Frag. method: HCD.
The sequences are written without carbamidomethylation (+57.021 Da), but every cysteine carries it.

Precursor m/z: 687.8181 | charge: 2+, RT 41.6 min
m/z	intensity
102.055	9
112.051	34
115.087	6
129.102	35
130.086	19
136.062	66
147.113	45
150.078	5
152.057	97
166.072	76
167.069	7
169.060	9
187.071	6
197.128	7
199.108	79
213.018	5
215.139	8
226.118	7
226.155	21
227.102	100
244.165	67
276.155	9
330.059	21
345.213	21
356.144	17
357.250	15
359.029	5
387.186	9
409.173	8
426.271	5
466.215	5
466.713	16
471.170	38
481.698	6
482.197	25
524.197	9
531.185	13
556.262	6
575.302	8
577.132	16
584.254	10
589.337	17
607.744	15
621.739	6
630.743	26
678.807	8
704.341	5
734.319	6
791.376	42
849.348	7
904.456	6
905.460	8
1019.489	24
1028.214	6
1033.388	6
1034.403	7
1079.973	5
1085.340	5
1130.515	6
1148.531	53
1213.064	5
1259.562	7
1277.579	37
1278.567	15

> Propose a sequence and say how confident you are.
PEEDLSETETPK
Reliability: high

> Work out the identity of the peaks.
102.055 imm(E); 129.102 y1-H2O; 130.086 y1-NH3; 147.113 y1; 199.108 a2; 226.155 y2-H2O; 227.102 b2; 244.165 y2; 345.213 y3; 356.144 b3; 387.186 y7-H2O^2+; 471.170 b4; 556.262 a5; 575.302 y5; 584.254 b5; 678.807 precursor-H2O^2+; 704.341 y6; 791.376 y7; 904.456 y8; 1019.489 y9; 1130.515 y10-H2O; 1148.531 y10; 1259.562 y11-H2O; 1277.579 y11

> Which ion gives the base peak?
The m/z 227.102 peak is b2, meaning the first 2 residues (PE), charge 1+.

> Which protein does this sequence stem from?
Chromodomain-helicase-DNA-binding protein 4 (CHD4, Q14839), residues 39 to 50.

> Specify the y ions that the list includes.
y1, y2, y3, y5, y6, y7, y8, y9, y10 and y11.

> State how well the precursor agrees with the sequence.
A theoretical m/z of 687.8172 puts the error at +1.3 ppm.